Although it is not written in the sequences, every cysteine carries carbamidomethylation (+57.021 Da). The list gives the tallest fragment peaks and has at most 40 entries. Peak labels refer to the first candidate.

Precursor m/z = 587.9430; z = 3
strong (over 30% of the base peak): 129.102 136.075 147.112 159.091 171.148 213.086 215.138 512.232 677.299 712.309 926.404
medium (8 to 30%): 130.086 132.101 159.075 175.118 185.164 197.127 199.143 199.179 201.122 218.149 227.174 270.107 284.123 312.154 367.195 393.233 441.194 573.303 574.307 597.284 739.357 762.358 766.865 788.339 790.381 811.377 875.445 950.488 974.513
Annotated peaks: y1-H2O (129.10); y6 (712.31); y1 (147.11); b5 (512.23); imm(Y) (136.08); y8 (926.40); y1-NH3 (130.09); y3 (367.20); y7 (811.38); PDV internal (312.15); y5 (597.28); b8 (739.36); PDVE internal (441.19); GPD internal (270.11); b3 (284.12)
Assignment: APDVEIGGPDVDTEGYK (confident, 99%)
Modifications: none
Elemental formula: C76H116N18O30
Theoretical neutral mass: 1760.8105 Da
Precursor mass error: -1.9 ppm
Explained intensity: 43%
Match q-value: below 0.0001
Species: Sparus aurata
Observed mass: 1760.807 Da
Order taken from the database: A1-D3, V4-E5, I6-G8, T13-E14, G15-Y16

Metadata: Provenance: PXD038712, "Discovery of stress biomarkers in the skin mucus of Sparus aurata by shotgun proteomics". Source organism: Sparus aurata. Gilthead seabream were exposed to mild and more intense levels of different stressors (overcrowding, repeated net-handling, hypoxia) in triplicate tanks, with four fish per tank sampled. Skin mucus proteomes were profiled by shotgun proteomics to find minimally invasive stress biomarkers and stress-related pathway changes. Sample details: material: skin mucus; treatment: hypoxia. Digestion protease: trypsin. Instrument | Q Exactive.